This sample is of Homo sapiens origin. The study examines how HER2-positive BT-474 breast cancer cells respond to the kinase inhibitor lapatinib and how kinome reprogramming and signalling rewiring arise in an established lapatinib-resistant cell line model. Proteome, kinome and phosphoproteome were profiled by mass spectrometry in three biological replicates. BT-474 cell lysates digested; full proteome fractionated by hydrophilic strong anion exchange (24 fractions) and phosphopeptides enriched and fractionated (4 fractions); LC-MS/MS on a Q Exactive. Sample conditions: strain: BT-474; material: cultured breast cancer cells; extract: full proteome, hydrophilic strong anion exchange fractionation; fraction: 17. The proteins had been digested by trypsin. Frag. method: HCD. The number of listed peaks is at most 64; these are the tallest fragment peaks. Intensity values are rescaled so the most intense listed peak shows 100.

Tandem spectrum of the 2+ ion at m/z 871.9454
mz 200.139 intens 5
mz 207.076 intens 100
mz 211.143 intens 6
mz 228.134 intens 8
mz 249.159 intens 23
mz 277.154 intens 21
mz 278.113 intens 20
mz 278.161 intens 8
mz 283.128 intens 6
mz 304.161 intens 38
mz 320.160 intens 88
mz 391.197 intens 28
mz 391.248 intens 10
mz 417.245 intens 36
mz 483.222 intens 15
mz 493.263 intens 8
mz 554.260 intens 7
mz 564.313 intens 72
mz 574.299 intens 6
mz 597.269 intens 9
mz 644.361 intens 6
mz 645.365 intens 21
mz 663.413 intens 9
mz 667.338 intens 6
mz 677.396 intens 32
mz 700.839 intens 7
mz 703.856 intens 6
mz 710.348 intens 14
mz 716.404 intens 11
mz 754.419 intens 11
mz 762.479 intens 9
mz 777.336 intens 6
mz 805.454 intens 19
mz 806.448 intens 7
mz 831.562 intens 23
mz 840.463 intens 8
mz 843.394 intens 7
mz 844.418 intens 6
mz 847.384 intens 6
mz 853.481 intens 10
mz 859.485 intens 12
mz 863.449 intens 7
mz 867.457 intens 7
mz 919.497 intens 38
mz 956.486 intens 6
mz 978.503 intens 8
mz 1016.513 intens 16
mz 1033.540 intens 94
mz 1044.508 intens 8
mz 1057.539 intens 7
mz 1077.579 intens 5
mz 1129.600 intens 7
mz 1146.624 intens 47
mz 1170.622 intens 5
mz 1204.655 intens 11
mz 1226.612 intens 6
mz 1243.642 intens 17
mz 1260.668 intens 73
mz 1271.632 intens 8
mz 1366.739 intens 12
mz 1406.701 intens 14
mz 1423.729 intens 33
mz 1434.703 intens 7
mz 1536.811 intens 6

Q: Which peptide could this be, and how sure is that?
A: [Carbamyl]-YLYNLNNQIFIER - 0.99

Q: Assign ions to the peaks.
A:
internal-NL-CO	200.14
b(1)	207.08
internal-NL	228.13
internal-LY-CO	249.16
internal-LY	277.15
internal-YN	278.11
y(2)	304.16
b(2)	320.16
internal-LYN	391.20
y(3)	417.25
b(3)	483.22
y(4)	564.31
b(4)	597.27
y(5)	677.40
y(11)-NH3++	703.86
b(5)	710.35
y(6)	805.45
y(7)	919.50
y(8)-NH3	1016.51
y(8)	1033.54
y(9)-NH3	1129.60
y(9)	1146.62
y(10)-NH3	1243.64
y(10)	1260.67
y(11)-NH3	1406.70
y(11)	1423.73
y(12)	1536.81

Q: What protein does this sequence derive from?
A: WASH complex subunit 4 (WASHC4, Q2M389), residues 796 to 808.

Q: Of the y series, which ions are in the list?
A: y2, y3, y4, y5, y6, y7, y8, y9, y10, y11 and y12.